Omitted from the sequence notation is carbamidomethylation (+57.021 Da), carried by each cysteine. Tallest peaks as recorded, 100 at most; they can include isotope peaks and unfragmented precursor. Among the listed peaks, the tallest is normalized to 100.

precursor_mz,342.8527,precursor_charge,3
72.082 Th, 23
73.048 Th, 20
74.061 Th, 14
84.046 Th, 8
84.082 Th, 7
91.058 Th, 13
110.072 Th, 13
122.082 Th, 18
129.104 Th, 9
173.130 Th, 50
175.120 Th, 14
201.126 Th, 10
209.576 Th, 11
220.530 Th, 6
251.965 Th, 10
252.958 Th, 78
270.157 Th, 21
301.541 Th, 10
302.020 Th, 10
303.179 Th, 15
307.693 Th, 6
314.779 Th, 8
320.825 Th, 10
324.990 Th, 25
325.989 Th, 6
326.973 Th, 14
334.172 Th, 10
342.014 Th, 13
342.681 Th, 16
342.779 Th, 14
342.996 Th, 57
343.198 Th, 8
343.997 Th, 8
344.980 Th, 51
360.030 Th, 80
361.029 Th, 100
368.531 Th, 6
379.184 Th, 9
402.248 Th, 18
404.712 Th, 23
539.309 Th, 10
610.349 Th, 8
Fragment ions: 175.120 [y1 +R] | 303.179 [y2 +Q] | 402.248 [y3 +V] | 539.309 [y4 +H] | 270.157 [y4++] | 610.349 [y5 +A] | 201.126 [b2 +TV] | 404.712 [y7-H2O++] | 74.061 [a1] | 173.130 [a2] | 72.082 [immonium V] | 84.046 [immonium E-H2O] | 110.072 [immonium H]
Putative peptide: TVESAHVQR - 99%
Modified residues: none; Elemental formula: C42H71N15O15; Mass error: +10.6 ppm; Explained intensity: 26%; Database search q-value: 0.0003; Protein: Aromatic-L-amino-acid decarboxylase (DDC, P20711); Residues: 454-462; Protein's organism: Homo sapiens; Order not fixed by the main ion series: T1-V2, E3-S4

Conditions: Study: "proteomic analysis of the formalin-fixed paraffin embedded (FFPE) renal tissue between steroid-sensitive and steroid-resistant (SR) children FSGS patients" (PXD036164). Species sampled: Homo sapiens. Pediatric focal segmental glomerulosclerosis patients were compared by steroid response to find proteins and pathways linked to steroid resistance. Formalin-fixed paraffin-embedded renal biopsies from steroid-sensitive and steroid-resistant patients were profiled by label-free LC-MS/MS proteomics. Sample details: material: kidney biopsy, formalin-fixed paraffin-embedded; clinical group: focal segmental glomerulosclerosis (children). Protease for the digest: trypsin. MS/MS on Q Exactive HF, fragmentation by HCD.